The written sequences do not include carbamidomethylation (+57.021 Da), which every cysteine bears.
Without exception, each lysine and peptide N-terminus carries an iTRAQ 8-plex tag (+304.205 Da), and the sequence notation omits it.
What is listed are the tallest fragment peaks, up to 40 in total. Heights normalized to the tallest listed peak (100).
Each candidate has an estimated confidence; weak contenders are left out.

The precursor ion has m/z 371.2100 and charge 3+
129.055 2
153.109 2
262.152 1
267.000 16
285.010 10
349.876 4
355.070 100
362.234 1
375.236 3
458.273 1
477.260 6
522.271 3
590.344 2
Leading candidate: GDIM(+15.99)ISR
Confidence: very likely, 90%
Alternative assignments: -
Mass error: +6.4 ppm
Intensity explained: 14%
Protein: Uncharacterized protein (PTTT1_LOCUS28199, A0A8J9T5K2)
Position in protein: 12-18
Observed mass: 1110.608 Da
Peak labels:
477.260,b2
349.876,precursor-CH4SO^3
375.236,y3
522.271,y4
590.344,b3
362.234,b1
458.273,y4-CH4SO
262.152,y2

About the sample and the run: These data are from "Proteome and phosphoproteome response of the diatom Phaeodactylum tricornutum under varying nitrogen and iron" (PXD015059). The sample was taken from Phaeodactylum tricornutum. The sample: material: cells. Enzymatic digestion was performed using trypsin. Spectrometer: LTQ Orbitrap Velos.